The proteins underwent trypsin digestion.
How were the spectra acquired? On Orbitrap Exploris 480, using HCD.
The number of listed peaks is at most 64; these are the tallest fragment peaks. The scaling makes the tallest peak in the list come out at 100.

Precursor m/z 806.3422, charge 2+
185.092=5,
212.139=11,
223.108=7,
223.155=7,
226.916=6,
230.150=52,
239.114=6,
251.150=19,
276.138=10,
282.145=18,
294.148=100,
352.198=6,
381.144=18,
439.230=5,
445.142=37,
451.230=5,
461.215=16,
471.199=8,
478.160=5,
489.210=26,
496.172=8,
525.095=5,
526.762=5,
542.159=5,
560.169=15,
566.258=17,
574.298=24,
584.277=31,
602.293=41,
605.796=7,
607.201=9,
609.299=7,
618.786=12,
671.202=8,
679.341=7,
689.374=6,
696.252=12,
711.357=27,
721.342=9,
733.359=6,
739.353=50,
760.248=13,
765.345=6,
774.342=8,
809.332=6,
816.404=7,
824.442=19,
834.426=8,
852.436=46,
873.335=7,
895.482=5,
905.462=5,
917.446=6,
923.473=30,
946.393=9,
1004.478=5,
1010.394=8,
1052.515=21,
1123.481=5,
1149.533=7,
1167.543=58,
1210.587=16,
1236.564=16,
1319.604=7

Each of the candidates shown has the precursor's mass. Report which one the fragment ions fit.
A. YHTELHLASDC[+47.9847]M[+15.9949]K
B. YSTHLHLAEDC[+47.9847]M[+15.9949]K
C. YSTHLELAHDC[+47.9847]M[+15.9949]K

Choice B (YSTHLHLAEDC[+47.9847]M[+15.9949]K). The matched b and y ions number 7 for A, 16 for B and 11 for C.

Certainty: 0.90
Peak identities:
- a2, 223.108
- HL-CO internal, 223.155
- y2-CH4SO, 230.150
- TH internal, 239.114
- HL internal, 251.150
- y2-H2O, 276.138
- y2, 294.148
- THL internal, 352.198
- y3-CH4SO, 381.144
- STHL internal, 439.230
- y3, 445.142
- HLAE internal, 451.230
- a4, 461.215
- b4-H2O, 471.199
- b4, 489.210
- y4-CH4SO, 496.172
- b9 2+, 526.762
- y4-H2O, 542.159
- y4, 560.169
- a5, 574.298
- b10 2+, 584.277
- b5, 602.293
- y5-H2O, 671.202
- y6-CH4SO, 696.252
- a6, 711.357
- b6-H2O, 721.342
- b6, 739.353
- y6, 760.248
- parent-CH4SO 2+, 774.342
- y7-CH4SO, 809.332
- a7, 824.442
- b7-H2O, 834.426
- b7, 852.436
- y7, 873.335
- a8, 895.482
- b8-H2O, 905.462
- b8, 923.473
- y8-CH4SO, 946.393
- y8, 1010.394
- b9, 1052.515
- y9, 1123.481
- b10-H2O, 1149.533
- b10, 1167.543